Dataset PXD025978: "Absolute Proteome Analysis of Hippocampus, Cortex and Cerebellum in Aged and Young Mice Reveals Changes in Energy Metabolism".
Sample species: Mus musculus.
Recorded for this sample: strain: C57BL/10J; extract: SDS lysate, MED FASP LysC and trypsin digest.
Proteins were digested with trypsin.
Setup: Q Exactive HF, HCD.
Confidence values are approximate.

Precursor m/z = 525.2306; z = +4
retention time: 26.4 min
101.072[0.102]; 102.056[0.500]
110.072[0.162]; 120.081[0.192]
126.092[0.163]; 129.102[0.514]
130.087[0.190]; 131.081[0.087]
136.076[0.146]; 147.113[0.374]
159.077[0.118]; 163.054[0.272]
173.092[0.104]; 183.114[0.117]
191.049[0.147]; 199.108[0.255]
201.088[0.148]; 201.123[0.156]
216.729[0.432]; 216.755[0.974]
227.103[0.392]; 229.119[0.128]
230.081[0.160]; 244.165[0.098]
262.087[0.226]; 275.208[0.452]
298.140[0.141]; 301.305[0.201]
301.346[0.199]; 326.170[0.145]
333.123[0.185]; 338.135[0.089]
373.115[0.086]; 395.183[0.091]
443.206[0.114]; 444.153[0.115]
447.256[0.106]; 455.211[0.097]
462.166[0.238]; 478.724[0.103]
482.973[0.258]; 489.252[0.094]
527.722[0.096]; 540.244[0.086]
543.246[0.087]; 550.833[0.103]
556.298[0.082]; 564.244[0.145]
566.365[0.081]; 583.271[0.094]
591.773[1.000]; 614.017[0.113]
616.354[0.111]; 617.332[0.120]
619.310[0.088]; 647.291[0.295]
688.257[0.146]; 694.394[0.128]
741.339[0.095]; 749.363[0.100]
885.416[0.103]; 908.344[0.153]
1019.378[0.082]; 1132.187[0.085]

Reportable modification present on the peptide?
The answer is no.

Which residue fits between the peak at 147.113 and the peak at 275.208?
The residue mass of lysine (K) is 128.095, which matches the gap of 128.095.

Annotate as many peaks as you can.
591.77 (y11++), 129.10 (y1-H2O), 102.06 (imm. E), 275.21 (y2), 147.11 (y1), 647.29 (y12-H2O++), 163.05 (a2), 462.17 (b5), 262.09 (b3), 130.09 (y1-NH3), 333.12 (b4), 110.07 (imm. H), 191.05 (b2), 688.26 (b7), 326.17 (int PEV), 564.24 (int PEAHE), 298.14 (int AEP), 444.15 (b5-H2O), 443.21 (y8++), 447.26 (y4), 478.72 (y9++), 455.21 (int EPEV), 619.31 (y6), 543.25 (y10++)

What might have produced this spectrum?
SCAAEPEVEPEAHEGDGDKK, 99%

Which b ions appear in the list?
b2, b3, b4, b5 and b7.

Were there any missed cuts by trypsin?
1 found, after K19.